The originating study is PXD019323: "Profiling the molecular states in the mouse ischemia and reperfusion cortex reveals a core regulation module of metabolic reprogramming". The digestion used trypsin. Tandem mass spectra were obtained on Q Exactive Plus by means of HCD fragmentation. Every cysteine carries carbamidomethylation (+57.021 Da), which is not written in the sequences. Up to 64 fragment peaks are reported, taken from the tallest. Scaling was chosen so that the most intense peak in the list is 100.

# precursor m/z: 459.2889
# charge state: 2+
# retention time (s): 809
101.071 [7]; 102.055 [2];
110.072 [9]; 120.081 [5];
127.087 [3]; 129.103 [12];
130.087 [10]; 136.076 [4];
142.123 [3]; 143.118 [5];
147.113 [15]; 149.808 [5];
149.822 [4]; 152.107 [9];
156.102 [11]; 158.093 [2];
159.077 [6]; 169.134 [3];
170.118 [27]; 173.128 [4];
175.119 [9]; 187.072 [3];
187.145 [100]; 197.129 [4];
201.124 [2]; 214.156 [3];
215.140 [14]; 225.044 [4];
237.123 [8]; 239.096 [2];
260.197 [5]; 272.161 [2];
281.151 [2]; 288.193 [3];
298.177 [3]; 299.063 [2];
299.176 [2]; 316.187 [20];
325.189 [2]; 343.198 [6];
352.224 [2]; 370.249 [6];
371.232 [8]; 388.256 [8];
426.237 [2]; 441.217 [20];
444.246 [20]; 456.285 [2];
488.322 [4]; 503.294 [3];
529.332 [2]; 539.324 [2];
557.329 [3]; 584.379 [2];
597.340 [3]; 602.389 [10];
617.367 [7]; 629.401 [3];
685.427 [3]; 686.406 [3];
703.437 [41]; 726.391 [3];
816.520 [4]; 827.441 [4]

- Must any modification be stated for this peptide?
  Yep: hydroxyisobutyrylation on K4.

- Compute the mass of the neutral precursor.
  The m/z less the proton mass (1.00728), all multiplied by 2, is 916.563 Da.

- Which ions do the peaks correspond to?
  - Q immonium, 101.07
- y1-H2O, 129.10
- y1-NH3, 130.09
- y1, 147.11
- a2, 187.15
- b2-H2O, 197.13
- b2, 215.14
- y2, 260.20
- a3, 288.19
- b3-H2O, 298.18
- b3, 316.19
- int K(hib)Q, 343.20
- y5²⁺, 352.22
- y3-H2O, 370.25
- y3-NH3, 371.23
- y3, 388.26
- int TK(hib)Q-H2O, 426.24
- int TK(hib)Q, 444.25
- int K(hib)QI, 456.29
- int LTK(hib)Q, 557.33
- y4-H2O, 584.38
- y4, 602.39
- y5-H2O, 685.43
- y5-NH3, 686.41
- y5, 703.44
- y6, 816.52

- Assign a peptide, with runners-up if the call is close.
  TLTK(hib)QIK [0.90]

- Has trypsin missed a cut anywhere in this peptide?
  Zero missed sites.

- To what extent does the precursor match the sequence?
  The calculated value is m/z 459.2869, and the resulting error is +4.3 ppm.